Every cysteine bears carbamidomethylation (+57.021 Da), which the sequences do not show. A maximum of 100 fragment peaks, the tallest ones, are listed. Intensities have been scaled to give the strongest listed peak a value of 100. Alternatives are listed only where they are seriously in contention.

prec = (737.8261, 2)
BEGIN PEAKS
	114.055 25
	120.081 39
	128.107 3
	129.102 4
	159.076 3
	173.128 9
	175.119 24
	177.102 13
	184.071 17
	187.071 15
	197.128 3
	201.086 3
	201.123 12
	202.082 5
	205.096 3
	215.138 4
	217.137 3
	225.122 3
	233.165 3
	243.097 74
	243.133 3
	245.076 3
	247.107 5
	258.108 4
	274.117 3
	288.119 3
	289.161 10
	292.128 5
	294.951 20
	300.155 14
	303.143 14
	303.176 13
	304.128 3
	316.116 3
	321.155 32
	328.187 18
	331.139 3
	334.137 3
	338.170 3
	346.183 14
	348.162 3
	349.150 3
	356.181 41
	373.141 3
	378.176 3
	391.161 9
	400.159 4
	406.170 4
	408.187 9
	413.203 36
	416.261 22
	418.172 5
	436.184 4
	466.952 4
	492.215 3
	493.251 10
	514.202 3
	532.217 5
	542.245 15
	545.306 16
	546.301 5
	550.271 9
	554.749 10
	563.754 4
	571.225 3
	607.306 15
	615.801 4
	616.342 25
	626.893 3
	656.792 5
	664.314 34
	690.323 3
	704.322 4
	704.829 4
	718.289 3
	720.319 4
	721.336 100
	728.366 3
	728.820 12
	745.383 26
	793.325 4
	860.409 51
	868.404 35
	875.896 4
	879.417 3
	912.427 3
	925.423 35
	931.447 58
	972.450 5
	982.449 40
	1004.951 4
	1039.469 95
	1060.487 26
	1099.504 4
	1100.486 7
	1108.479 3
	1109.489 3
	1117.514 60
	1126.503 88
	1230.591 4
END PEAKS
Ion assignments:
175.119,y1
289.161,y3
346.183,y4
493.251,y5
550.271,y6
664.314,y8
721.336,y9
868.404,y10
925.423,y11
982.449,y12
1039.469,y13
1126.503,y14
563.754,y14^2+
202.082,b3
349.150,b4
436.184,b5
554.749,y14-H2O^2+
656.792,y16-H2O^2+
184.071,b3-H2O
331.139,b4-H2O
418.172,b5-H2O
532.217,b7-H2O
793.325,b10-H2O
321.155,a4
408.187,a5
728.820,p-H2O^2+
177.102,int GF-CO
205.096,int GF
274.117,int SGF-H2O
292.128,int SGF
120.081,Imm-F
Sequences that fit:
1. GSGFSGGGFGGGGFGGGR 99%
Modifications: none | Calculated mass: 1473.6385 Da | Matched intensity: 46% | Backbone bonds with an ion: 13 of 17 | Species: Homo sapiens | Measured neutral mass: 1473.638 Da

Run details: The material is from Homo sapiens. The method of fragmentation was HCD.